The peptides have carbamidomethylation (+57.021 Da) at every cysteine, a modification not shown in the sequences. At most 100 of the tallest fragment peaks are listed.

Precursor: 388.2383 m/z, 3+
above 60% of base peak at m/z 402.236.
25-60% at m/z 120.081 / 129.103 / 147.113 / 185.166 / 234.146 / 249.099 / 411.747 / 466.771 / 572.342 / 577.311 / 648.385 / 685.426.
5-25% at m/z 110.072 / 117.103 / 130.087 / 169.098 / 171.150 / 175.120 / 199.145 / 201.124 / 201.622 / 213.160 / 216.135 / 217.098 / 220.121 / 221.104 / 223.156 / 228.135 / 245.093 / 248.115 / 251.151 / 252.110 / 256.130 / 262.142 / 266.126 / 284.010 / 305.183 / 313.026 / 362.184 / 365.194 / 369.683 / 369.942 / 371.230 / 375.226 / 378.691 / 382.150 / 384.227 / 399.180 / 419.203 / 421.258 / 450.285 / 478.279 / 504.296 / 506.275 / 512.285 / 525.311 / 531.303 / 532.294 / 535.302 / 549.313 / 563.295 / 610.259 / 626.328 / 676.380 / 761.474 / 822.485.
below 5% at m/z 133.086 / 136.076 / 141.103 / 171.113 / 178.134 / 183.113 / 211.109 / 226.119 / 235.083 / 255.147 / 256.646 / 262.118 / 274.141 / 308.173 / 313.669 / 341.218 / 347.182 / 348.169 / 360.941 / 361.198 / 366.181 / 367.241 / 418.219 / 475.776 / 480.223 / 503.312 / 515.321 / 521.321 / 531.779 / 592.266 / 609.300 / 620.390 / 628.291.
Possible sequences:
1. LVQHIGIPASK (prob. 99%)
Formula: C53H91N15O14 | Calculated monoisotopic mass: 1161.6870 Da | Protein: Antizyme inhibitor 2 (AZIN2, Q96A70) | Observed mass: 1161.693 Da | Residues the ladder does not order: none
Peak annotations: y4 at 402.24 | a2 at 185.17 | y6 at 572.34 | y7 at 685.43 | y9-H2O 2+ at 466.77 | y1-H2O at 129.10 | y2 at 234.15 | b6 at 648.39 | y1 at 147.11 | y8 2+ at 411.75 | imm. H at 110.07 | y4 2+ at 201.62 | internal VQH at 365.19 | y1-NH3 at 130.09 | y8 at 822.49 | internal HI at 251.15 | y10 2+ at 525.31 | internal HI-CO at 223.16 | y3 at 305.18 | y2-H2O at 216.14 | internal PAS at 256.13 | b2 at 213.16 | b4 at 478.28 | y4-H2O at 384.23 | internal VQ at 228.14 | internal PA at 169.10 | internal QH at 266.13 | a4 at 450.29 | internal HIGI at 421.26 | b7 at 761.47 | y5 at 515.32 | internal PA-CO at 141.10 | y9 2+ at 475.78 | a6 at 620.39 | b3 at 341.22 | internal IG at 171.11 | internal HIG at 308.17

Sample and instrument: Species: Homo sapiens. Ion dissociation was performed by HCD.